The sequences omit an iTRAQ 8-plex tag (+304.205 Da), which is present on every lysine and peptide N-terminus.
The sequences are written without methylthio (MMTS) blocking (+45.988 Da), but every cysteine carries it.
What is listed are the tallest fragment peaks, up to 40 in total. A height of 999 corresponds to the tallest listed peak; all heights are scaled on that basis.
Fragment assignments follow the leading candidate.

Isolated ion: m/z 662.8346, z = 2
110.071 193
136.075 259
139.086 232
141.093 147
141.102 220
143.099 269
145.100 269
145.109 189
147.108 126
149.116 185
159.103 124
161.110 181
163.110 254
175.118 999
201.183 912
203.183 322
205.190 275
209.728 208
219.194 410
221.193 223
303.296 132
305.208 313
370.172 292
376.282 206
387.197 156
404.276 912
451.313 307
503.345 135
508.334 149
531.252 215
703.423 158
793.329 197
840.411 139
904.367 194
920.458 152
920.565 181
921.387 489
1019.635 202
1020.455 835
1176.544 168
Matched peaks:
- 175.118: y1
- 370.172: y3-NH3
- 376.282: a1
- 387.197: y3
- 404.276: b1
- 531.252: y5
- 793.329: y7
- 904.367: y8-NH3
- 920.458: b6-H2O
- 921.387: y8
Call: VQCLGSPDR 0.99
PTMs: only the fixed ones
Elemental formula: C47[13C]7H93N16[15N]O17S2
Mass error: -2.7 ppm
Matched intensity: 33%
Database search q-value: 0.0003
Measured neutral mass: 1323.655 Da
Residues whose order the peaks leave open: C3-L4, G5-S6, P7-D8

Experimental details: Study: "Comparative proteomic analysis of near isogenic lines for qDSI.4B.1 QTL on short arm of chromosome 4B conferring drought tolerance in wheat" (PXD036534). Organism: Triticum aestivum. Sample conditions: strain: near-isogenic line pair qDSI.4B.1-8; material: flag leaf; time: 7 days after anthesis; fraction: 8. The protease used was trypsin. The experiment used Q Exactive HF as its mass spectrometer.